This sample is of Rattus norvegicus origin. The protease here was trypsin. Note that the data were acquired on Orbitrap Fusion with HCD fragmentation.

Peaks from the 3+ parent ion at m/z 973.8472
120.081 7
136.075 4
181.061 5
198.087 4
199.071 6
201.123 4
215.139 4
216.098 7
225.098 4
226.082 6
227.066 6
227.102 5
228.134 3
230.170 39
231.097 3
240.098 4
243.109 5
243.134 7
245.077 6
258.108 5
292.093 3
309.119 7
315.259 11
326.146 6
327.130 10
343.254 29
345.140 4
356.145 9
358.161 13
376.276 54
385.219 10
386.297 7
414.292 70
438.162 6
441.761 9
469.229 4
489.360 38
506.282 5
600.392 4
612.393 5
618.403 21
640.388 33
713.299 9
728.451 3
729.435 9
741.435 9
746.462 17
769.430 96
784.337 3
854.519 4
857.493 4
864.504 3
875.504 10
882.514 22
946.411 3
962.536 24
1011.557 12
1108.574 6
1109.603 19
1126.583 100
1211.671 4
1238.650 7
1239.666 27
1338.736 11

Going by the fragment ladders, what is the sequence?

The neutral mass of the precursor (m/z 973.8472, 3+) is 2918.520 Da.

The y series goes from the C-terminus, and its starting value is water plus a proton (19.018):
y1 376.276: +357.258 = K(+229.16)
y2 489.360: +113.084 = L/I
y3 618.403: +129.043 = E
y4 746.462: +128.059 = Q
y5 875.504: +129.042 = E
y6 962.536: +87.032 = S
y7 1109.603: +147.067 = F
y8 1238.650: +129.047 = E
Whole peptide (MH+) minus the last y ion: 1680.88 = an unresolved gap

b ladder from the N-terminus, baseline proton = 1.007:
b1 343.254: +342.247 = L/I with the terminal +229.16
b2 414.292: +71.038 = A
b4 640.388: +226.096 = a gap, perhaps E + P
b5 769.430: +129.042 = E
b6 882.514: +113.084 = L/I
b7 1011.557: +129.043 = E
b8 1126.583: +115.026 = D
b9 1239.666: +113.083 = L/I
b10 1338.736: +99.070 = V

The complement of y 1238.650 lies 343.15 from b 1338.736: an unresolved gap

These steps get as far as (tmt)-LA[226.096 Da]ELEDLV[343.15 Da]EFSEQELK(tmt), leaving the gaps open. Mass does not tell L from I, so L stands for either.

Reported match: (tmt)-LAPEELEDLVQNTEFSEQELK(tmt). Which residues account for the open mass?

The gap of 226.096 is PE, calculated 226.095.
The gap of 343.15 is QNT, calculated 343.149.
Peptide mass: 2918.517 Da (calculated).

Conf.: near certain
Annotated peaks: 120.081 imm. F, 198.087 internal NT-H2O, 215.139 internal EL-CO, 216.098 internal NT, 227.066 internal ED-H2O, 227.102 internal PE, 228.134 internal VQ, 230.170 intact tag, 231.097 internal TE, 240.098 internal EQ-H2O, 243.109 internal QN, 243.134 internal EL, 245.077 internal ED, 258.108 internal EQ, 315.259 a1, 327.130 internal NTE-H2O, 343.254 b1, 345.140 internal NTE, 356.145 internal PEE, 358.161 internal LED, 376.276 y1, 386.297 a2, 414.292 b2, 469.229 internal PEEL, 489.360 y2, 600.392 y3-H2O, 612.393 a4, 618.403 y3, 640.388 b4, 713.299 internal PEELED, 728.451 y4-H2O, 729.435 y4-NH3, 741.435 a5, 746.462 y4, 769.430 b5, 854.519 a6, 857.493 y5-H2O, 864.504 b6-H2O, 875.504 y5, 882.514 b6, 962.536 y6, 1011.557 b7, 1108.574 b8-H2O, 1109.603 y7, 1126.583 b8, 1211.671 a9, 1238.650 y8, 1239.666 b9, 1338.736 b10